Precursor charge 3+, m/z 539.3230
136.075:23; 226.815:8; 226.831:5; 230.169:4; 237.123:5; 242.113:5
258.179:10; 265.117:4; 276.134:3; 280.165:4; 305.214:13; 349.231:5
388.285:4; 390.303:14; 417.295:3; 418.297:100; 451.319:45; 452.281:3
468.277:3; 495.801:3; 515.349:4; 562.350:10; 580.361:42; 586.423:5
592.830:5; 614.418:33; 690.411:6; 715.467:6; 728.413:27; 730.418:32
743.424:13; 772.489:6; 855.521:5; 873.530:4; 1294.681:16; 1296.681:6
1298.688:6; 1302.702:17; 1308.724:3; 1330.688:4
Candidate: [TMTpro]-IPVTGTYEK[TMTpro]
P(correct): 99%
Mods: a TMTpro tag on the N-terminus and a TMTpro tag on K9
Molecular formula: C62[13C]14H124N12[15N]4O21
Monoisotopic mass: 1614.9478 Da
Share of listed intensity explained: 65%
Bond coverage: 8 of 8
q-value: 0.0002
Measured neutral mass: 1614.947 Da
Fragment ions: y(1) (451.319), y(2) (580.361), y(3) (743.424), b(1) (418.297), b(2) (515.349), b(3) (614.418), b(4) (715.467), b(5) (772.489), b(6) (873.530), y(2)-18 (562.350), b(6)-18 (855.521), a(1) (390.303), a(3) (586.423), int TY-28 (237.123), int TY (265.117), immonium Y (136.075), tag ion (305.214)

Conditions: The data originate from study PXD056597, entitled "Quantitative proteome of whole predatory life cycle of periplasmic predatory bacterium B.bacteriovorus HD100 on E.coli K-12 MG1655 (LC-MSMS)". Sampled organism(s): Bdellovibrio bacteriovorus HD100. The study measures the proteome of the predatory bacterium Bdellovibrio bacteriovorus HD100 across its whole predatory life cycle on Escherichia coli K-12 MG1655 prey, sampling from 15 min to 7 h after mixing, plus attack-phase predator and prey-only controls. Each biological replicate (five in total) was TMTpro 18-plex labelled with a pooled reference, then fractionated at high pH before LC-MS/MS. Sample conditions: strain: HD100 and K-12 MG1655; material: cell pellet; genotype: wild type; medium: Ca/HEPES buffer. The protease here was trypsin. The mass spectrometer was Orbitrap Fusion Lumos.